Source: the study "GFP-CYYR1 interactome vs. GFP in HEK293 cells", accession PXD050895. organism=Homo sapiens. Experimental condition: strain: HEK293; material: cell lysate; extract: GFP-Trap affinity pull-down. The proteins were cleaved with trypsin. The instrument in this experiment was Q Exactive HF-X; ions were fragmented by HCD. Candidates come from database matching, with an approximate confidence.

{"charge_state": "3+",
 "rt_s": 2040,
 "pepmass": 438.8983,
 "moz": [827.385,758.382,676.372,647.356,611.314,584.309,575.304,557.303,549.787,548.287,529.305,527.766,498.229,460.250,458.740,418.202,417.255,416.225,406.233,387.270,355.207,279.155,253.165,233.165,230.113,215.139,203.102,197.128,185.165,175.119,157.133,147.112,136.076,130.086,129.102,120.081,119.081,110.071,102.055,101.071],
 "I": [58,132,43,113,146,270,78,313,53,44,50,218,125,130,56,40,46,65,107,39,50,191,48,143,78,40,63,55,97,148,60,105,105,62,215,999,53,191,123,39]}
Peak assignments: y2 +PS 203.102; y4 +TR 460.250; y5 +P 557.303; y5^2+ 279.155; y9^2+ 527.766; y10^2+ +L 584.309; b3 +FLR 417.255; b6 +PED 758.382; y10-H2O^2+ 575.304; b9-NH3^2+ 548.287; a2 233.165; internal PTR 355.207; internal RPED 498.229; immonium E 102.055; immonium F 120.081
Putative peptide: FLRPEDPTRPS
Probability correct: 0.99
Calculated monoisotopic mass: 1313.6728 Da
Mass error: +0.2 ppm
Share of listed intensity explained: 59%
Bond coverage: 6 of 10
Protein match: Phosphoribosylformylglycinamidine synthase (PFAS, O15067)
Precursor neutral mass: 1313.673 Da
Peptide ends: one end was not made by the enzyme
Order not fixed by the main ion series: P4-D6, T8-R9, P10-S11